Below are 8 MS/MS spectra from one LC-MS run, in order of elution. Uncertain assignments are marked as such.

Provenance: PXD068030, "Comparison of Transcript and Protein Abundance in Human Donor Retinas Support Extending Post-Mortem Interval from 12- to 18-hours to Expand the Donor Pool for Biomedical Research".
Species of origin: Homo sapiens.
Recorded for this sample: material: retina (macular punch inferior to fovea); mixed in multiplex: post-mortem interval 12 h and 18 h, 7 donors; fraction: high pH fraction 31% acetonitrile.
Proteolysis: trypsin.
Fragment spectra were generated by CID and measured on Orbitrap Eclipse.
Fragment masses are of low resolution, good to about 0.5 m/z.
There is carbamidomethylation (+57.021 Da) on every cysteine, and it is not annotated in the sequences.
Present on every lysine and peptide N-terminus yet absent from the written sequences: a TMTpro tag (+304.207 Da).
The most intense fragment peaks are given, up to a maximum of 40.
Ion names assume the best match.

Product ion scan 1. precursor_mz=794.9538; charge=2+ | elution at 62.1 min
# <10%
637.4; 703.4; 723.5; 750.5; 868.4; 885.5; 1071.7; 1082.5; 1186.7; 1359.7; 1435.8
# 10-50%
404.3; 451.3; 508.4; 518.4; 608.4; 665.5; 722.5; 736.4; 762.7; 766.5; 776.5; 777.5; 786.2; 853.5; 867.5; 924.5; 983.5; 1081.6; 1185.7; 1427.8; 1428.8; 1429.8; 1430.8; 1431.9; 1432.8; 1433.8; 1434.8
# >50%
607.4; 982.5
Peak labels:
ion	m/z
b1	404.3
y1	451.3
y2	508.4
b2	518.4
y3	607.4
y3 iso1	608.4
a3	637.4
b3	665.5
y4	722.5
y4 iso1	723.5
b4	736.4
precursor-H2O²⁺	786.2
y5	853.5
b5	867.5
b5 iso1	868.4
y6	924.5
b6	982.5
b6 iso1	983.5
y7	1071.7
b7	1081.6
b7 iso1	1082.5
y8	1185.7
y8 iso1	1186.7
Interpretation: VNFAMN(+0.98)VGK (0.99)

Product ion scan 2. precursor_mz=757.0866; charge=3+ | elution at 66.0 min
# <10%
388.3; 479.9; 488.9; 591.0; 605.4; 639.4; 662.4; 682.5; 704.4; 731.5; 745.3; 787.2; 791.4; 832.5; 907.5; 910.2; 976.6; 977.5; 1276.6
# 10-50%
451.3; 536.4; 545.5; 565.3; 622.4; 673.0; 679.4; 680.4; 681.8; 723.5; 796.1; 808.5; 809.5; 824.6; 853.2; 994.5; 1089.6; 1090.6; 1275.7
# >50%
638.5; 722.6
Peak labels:
ion	m/z
y1	451.3
b8-H2O²⁺	479.9
b9-H2O²⁺	536.4
b9²⁺	545.5
y2	565.3
y8²⁺	591.0
y3	622.4
b10²⁺	638.5
y4-NH3	662.4
b11-H2O²⁺	673.0
y4	679.4
y4 iso1	680.4
b11²⁺ or y10-H2O²⁺	681.8
b5	704.4
b12-H2O²⁺	722.6
b12²⁺	731.5
y5-NH3	791.4
b13²⁺	796.1
y5	808.5
y5 iso1	809.5
b14²⁺	824.6
b6	832.5
b15²⁺	853.2
y6	907.5
b16²⁺	910.2
y7	994.5
b9	1089.6
b9 iso1	1090.6
b10	1275.7
Interpretation: SLAGAQGSLWSVEGGNK (0.99)

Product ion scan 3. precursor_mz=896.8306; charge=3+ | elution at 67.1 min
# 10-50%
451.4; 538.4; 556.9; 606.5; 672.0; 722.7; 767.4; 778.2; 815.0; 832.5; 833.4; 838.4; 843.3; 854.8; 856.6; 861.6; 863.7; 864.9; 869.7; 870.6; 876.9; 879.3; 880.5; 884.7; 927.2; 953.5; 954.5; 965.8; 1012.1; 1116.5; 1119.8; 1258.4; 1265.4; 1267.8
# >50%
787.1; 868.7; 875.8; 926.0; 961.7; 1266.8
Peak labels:
ion	m/z
y1	451.4
y2	538.4
b4²⁺	556.9
b5²⁺	606.5
b6²⁺	672.0
b7²⁺	722.7
y4	767.4
b8²⁺	787.1
y5	838.4
a2	856.6
b9²⁺	868.7
b10²⁺	926.0
y6	953.5
y6 iso1	954.5
b11²⁺	961.7
b12²⁺	1012.1
y7	1116.5
b14²⁺	1119.8
Interpretation: KFVEVMTEYN(+0.98)ATQSK (0.99)

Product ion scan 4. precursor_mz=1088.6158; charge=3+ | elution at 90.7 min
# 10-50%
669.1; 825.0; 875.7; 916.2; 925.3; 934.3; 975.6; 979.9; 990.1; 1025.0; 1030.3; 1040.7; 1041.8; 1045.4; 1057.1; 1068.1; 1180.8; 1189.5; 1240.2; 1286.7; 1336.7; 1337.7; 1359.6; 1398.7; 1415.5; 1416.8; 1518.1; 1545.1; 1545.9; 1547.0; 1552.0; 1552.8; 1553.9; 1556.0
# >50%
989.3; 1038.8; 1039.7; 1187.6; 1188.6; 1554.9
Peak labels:
ion	m/z
b6²⁺	669.1
b9²⁺	825.0
b10²⁺	875.7
b11²⁺	925.3
b12-H2O²⁺	979.9
b12²⁺	989.3
b13²⁺	1038.8
y10	1187.6
y11	1286.7
b6	1336.7
b6 iso1	1337.7
y21²⁺	1359.6
b7-NH3	1416.8
b22²⁺	1545.1
Interpretation: LQTQEKPNTTVQVPAFLQELVDR at M+1 (0.90)

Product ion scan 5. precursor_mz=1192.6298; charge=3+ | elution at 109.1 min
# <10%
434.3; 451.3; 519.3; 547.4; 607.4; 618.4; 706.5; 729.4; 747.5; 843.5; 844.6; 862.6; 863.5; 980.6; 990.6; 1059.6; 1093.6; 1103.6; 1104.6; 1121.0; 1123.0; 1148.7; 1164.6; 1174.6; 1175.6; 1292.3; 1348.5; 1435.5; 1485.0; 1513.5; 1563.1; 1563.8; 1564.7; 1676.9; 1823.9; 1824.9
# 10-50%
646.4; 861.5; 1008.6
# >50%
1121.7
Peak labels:
ion	m/z
y1-NH3	434.3
y1	451.3
y3	607.4
y4	706.5
b8	1059.6
b18-H2O²⁺	1103.6
y19²⁺	1121.0
b14	1823.9
b14 iso1	1824.9
Interpretation: ASPGNLSQFEDILFGNNDMSASIGVVGVK at M+1 (0.90)

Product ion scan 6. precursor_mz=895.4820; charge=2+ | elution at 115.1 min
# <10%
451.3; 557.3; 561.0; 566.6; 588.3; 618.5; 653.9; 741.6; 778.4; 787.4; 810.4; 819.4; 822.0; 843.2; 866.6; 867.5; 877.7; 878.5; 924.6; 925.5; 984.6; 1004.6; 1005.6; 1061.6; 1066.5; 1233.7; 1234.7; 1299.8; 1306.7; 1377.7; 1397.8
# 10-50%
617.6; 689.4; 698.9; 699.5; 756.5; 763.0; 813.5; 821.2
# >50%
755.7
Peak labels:
ion	m/z
y4	557.3
b5	810.4
y7	866.6
y7 iso1	867.5
b6	924.6
b6 iso1	925.5
b7-NH3	1004.6
b7-NH3 iso1	1005.6
b9	1233.7
b9 iso1	1234.7
Interpretation: SAAIYNPVIYIMM (0.80)

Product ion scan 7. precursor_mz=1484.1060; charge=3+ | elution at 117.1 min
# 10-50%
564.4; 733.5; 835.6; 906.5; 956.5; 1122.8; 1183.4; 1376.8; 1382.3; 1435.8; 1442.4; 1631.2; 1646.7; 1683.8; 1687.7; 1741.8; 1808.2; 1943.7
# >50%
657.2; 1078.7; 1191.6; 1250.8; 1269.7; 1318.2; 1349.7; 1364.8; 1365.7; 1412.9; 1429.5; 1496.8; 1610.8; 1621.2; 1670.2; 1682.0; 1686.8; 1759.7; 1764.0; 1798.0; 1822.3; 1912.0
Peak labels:
ion	m/z
y2	564.4
b4	733.5
y5	835.6
y6	906.5
y8	1078.7
b8	1191.6
b21²⁺	1269.7
b10	1349.7
y11	1364.8
y11 iso1	1365.7
b11	1496.8
b12	1610.8
b13	1682.0
b29²⁺	1686.8
y14	1741.8
b32²⁺	1808.2
y16	1912.0
b35²⁺	1943.7
Interpretation: ATQQPFDVSAFNASYSDSGLFGIYTISQATAAGDVIK at M+1 (0.85)

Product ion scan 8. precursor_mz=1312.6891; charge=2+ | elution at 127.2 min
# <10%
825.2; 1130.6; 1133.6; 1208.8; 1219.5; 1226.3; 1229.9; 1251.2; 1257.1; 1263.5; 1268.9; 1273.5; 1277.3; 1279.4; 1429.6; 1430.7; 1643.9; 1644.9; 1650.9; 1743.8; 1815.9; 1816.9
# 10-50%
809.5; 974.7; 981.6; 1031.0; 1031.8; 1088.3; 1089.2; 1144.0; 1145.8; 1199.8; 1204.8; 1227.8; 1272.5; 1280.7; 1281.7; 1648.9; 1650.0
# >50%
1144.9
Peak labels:
ion	m/z
y5	809.5
y7	981.6
b7-H2O	1133.6
b9	1429.6
b9 iso1	1430.7
b11	1643.9
b11 iso1	1644.9
b13	1815.9
b13 iso1	1816.9
Interpretation: LEWAFSLYDVDGN(+0.98)GTISK (0.55)